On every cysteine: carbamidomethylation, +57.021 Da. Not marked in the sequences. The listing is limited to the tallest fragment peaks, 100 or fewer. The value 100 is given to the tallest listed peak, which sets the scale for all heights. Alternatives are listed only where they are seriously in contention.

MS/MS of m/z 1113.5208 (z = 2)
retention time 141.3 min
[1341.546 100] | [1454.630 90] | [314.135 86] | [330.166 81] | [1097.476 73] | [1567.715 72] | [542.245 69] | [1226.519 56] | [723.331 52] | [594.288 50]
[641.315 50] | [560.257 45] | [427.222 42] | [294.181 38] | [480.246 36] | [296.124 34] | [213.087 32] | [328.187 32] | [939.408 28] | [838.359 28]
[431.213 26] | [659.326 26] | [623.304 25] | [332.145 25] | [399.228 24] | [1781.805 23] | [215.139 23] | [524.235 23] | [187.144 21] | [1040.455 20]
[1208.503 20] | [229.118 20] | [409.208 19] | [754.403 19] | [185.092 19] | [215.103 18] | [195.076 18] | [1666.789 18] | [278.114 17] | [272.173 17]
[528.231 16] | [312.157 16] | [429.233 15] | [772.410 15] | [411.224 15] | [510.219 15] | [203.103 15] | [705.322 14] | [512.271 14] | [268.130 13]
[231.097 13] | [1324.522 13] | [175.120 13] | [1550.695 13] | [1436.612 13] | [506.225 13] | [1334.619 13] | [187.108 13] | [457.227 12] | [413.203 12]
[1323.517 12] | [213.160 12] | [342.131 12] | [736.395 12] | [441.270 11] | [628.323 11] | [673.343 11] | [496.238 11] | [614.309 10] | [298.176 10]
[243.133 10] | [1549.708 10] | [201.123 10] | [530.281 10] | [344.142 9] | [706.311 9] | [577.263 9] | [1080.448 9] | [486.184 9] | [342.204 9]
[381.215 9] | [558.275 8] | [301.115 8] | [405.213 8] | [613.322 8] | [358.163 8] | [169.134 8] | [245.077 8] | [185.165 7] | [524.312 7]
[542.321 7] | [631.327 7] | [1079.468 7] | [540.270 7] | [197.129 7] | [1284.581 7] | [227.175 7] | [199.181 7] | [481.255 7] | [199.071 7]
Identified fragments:
| m/z | ion |
|---|---|
| 294.181 | y2 |
| 480.246 | y4 |
| 594.288 | y5 |
| 723.331 | y6 |
| 838.359 | y7 |
| 939.408 | y8 |
| 1040.455 | y9 |
| 1097.476 | y10 |
| 1226.519 | y11 |
| 1341.546 | y12 |
| 1454.630 | y13 |
| 1567.715 | y14 |
| 1666.789 | y15 |
| 1781.805 | y16 |
| 231.097 | b2 |
| 332.145 | b3 |
| 560.257 | b5 |
| 659.326 | b6 |
| 772.410 | b7 |
| 405.213 | y3-H2O |
| 577.263 | y5-NH3 |
| 705.322 | y6-H2O |
| 706.311 | y6-NH3 |
| 1079.468 | y10-H2O |
| 1080.448 | y10-NH3 |
| 1208.503 | y11-H2O |
| 1324.522 | y12-NH3 |
| 1436.612 | y13-H2O |
| 1549.708 | y14-H2O |
| 1550.695 | y14-NH3 |
| 213.087 | b2-H2O |
| 314.135 | b3-H2O |
| 427.222 | b4-H2O |
| 542.245 | b5-H2O |
| 641.315 | b6-H2O |
| 754.403 | b7-H2O |
| 203.103 | a2 |
| 631.327 | a6 |
| 185.165 | internal-VL-CO |
| 187.108 | internal-DV-CO |
| 187.144 | internal-TL-CO |
| 197.129 | internal-TL-H2O |
| 199.181 | internal-LL-CO |
| 201.123 | internal-LD-CO |
| 213.160 | internal-VL |
| 215.103 | internal-DV |
| 215.139 | internal-TL |
| 227.175 | internal-LL |
| 229.118 | internal-LD |
| 245.077 | internal-DE |
| 301.115 | internal-ENG |
| 312.157 | internal-TLD-H2O |
| 328.187 | internal-LDV |
| 330.166 | internal-TLD |
| 342.204 | internal-LLD |
| 358.163 | internal-LDE |
| 429.233 | internal-TLDV |
| 431.213 | internal-TTLD |
| 441.270 | internal-LDVL |
First choice: ETTLDVLLDEGTTDENGEFK [99%]
Modified residues: none; Formula: C94H148N22O40; Theoretical neutral mass: 2225.0223 Da; Share of listed intensity explained: 75%; Cleavages seen: 16 of 19; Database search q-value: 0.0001; Protein: Transthyretin-like family protein (ttr-59, H2KYJ2); Protein positions: 55-74; Organism: Caenorhabditis elegans; Precursor neutral mass: 2225.027 Da; Stretches of unproven order: E1-T2, G17-E18, F19-K20

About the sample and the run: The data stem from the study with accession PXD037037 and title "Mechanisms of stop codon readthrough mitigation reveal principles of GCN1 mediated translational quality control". Species in the dataset: Caenorhabditis elegans and Homo sapiens. Peptides were generated by digestion with trypsin. Fragmentation was carried out by HCD, with Q Exactive HF as the instrument.